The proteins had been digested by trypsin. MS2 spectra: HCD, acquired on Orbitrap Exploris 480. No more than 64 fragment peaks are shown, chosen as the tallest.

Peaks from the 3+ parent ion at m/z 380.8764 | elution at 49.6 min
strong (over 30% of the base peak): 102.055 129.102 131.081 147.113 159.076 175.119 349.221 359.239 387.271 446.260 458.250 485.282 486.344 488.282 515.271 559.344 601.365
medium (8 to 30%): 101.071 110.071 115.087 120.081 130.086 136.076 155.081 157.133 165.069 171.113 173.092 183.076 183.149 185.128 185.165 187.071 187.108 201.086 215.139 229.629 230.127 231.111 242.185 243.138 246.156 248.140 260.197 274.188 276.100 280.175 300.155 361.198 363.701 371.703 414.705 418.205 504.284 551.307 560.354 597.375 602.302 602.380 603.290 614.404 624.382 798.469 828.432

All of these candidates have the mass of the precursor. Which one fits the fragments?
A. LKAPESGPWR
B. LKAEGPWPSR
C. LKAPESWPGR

A, namely LKAPESGPWR.

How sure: near certain, 99%
Peak identities:
m/z 458.250: y(3)
m/z 175.119: y(1)
m/z 102.055: imm E
m/z 515.271: y(4)
m/z 229.629: y(3)^2
m/z 602.302: y(5)
m/z 361.198: y(2)
m/z 242.185: b(2)
m/z 414.705: y(7)^2